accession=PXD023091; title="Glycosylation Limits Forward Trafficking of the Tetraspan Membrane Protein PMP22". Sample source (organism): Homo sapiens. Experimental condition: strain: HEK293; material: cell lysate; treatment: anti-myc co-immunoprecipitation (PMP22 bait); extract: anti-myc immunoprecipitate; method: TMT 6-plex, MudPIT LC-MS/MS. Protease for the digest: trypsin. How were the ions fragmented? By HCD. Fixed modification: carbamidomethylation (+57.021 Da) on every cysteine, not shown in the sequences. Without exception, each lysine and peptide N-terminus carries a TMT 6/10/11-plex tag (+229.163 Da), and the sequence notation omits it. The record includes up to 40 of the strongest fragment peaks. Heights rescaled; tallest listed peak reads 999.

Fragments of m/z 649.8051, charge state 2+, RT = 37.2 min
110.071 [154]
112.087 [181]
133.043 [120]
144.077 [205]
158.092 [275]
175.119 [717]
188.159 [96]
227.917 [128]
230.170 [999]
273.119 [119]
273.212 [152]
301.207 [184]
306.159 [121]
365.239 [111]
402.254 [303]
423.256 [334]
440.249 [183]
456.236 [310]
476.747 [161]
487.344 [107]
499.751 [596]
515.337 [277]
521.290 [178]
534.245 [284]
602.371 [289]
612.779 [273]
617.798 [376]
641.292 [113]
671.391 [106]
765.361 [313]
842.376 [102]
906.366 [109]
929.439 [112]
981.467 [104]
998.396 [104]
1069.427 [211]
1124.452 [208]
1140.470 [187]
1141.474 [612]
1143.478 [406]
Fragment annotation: 112.087 [R-NH3 immonium], 133.043 [C(cam) immonium], 158.092 [y1-NH3], 175.119 [y1], 230.170 [tag ion], 365.239 [a1], 521.290 [b2], 534.245 [y4], 641.292 [prec-NH3++], 765.361 [b4], 906.366 [y7]
Match: YQEDCQAR (very strong, 98%)
Calculated monoisotopic mass: 1297.5924 Da | Precursor error: +2.5 ppm | Bonds covered: 4 of 7 | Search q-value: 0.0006 | Residues whose order the peaks leave open: E3-D4, C5-A7